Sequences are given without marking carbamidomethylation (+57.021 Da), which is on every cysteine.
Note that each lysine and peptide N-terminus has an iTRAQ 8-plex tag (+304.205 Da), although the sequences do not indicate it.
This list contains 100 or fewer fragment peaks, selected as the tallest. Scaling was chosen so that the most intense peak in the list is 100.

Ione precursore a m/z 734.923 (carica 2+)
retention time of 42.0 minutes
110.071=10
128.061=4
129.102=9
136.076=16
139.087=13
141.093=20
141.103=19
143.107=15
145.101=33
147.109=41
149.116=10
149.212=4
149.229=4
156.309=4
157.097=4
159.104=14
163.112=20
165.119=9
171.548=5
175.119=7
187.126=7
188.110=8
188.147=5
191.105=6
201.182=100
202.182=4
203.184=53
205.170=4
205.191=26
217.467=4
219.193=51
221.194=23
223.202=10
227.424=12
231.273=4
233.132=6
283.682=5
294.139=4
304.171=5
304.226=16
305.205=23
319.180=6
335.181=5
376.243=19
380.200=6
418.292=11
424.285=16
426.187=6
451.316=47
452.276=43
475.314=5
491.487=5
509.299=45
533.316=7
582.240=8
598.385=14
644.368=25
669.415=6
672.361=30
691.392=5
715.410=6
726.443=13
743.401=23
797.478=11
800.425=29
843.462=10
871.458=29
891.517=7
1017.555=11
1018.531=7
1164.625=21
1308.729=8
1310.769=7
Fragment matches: 451.316 is y1, 598.385 is y2, 669.415 is y3, 726.443 is y4, 797.478 is y5, 1017.555 is y7, 452.276 is b1, 509.299 is b2, 672.361 is b3, 743.401 is b4, 800.425 is b5, 871.458 is b6, 1018.531 is b7, 424.285 is a1, 644.368 is a3, 715.410 is a4, 843.462 is a6, 136.076 is Y immonium
Proposed peptide: FGYAGAFK
Confidence: very strong, 99%
PTMs: only the fixed ones | Matched intensity: 34% | Cleavages seen: 7 of 7 | Neutral mass: 1467.831 Da | Specificity: one end was not made by the enzyme | Order not shown by the fragments: none

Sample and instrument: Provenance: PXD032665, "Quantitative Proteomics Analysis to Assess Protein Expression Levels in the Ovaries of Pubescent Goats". Species sampled: Capra hircus. Enzymatic digestion was performed using trypsin. The mass spectrometer was Q Exactive HF.